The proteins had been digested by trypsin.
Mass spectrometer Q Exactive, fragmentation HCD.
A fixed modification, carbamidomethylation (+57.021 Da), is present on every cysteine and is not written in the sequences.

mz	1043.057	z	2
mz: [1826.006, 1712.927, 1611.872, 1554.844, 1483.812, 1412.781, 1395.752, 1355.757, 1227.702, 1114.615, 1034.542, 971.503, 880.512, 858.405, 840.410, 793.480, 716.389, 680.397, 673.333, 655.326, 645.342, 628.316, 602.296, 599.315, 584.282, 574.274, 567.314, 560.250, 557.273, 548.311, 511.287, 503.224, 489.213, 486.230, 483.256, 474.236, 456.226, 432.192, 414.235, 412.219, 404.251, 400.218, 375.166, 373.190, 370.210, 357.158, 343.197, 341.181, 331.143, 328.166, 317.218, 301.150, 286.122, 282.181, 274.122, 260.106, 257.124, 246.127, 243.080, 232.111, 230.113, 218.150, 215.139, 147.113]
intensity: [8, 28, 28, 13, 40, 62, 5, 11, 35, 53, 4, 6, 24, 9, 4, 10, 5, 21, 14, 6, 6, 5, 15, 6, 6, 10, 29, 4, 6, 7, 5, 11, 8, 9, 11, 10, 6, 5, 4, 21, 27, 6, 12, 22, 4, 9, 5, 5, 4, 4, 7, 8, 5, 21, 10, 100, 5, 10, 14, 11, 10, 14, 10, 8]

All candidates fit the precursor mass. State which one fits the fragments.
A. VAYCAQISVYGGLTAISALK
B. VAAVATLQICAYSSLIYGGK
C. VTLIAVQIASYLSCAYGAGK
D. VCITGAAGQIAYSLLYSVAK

D; VCITGAAGQIAYSLLYSVAK.

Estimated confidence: secure
Assigned peaks: b2 (260.106); y13 (1412.781); y10 (1114.615); y14 (1483.812); y11 (1227.702); y5 (567.314); y16 (1611.872); y17 (1712.927); y4 (404.251); y8 (880.512); b3 (373.190); y6 (680.397); b6 (602.296); b7 (673.333); y2 (218.150); y15 (1554.844); a2 (232.111); y12 (1355.757); int. IT (215.139); b4 (474.236); int. CI-CO (246.127); y7 (793.480); int. TGA (230.113); int. CI (274.122); b9 (858.405); y18 (1826.006); y1 (147.113); int. TGAA (301.150); y3 (317.218); b4-H2O (456.226); b10 (971.503); b7-H2O (655.326); b6-H2O (584.282); a7 (645.342); int. ITGA (343.197); y13-NH3 (1395.752); int. AGQ (257.124); int. CITG (432.192); precursor-NH3(2+) (1034.542); int. AGQI (370.210); b9-H2O (840.410)